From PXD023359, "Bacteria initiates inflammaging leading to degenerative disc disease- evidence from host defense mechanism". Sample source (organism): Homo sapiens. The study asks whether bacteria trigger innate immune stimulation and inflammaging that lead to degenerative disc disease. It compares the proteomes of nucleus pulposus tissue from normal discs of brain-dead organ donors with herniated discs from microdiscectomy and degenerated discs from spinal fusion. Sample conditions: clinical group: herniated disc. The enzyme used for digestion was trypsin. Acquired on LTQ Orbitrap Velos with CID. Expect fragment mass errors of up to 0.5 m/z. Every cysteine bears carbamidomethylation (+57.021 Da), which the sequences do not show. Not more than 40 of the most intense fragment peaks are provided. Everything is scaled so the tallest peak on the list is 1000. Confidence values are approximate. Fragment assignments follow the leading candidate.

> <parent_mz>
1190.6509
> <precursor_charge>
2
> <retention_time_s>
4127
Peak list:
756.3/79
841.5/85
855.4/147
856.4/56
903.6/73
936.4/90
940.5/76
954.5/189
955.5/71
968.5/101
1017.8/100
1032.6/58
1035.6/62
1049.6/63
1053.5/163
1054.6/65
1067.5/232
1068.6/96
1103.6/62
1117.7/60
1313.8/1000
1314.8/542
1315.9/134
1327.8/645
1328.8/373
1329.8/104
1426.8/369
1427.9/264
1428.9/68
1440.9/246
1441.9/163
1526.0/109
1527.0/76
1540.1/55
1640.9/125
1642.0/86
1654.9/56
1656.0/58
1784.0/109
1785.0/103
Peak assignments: 903.6 y8 | 1032.6 y9 | 1103.6 y10 | 1313.8 y12 | 1426.8 y13 | 1526.0 y14 | 1640.9 y15 | 1784.0 y16 | 855.4 b8 | 954.5 b9 | 1067.5 b10 | 936.4 b9-H2O | 1049.6 b10-H2O | 856.4 b8 iso1 | 955.5 b9 iso1 | 1068.6 b10 iso1 | 1314.8 y12 iso1 | 1427.9 y13 iso1 | 1527.0 y14 iso1 | 1642.0 y15 iso1 | 1785.0 y16 iso1
Candidates:
  VPTADLE(me)DVLPLAEDITNILSK: 30%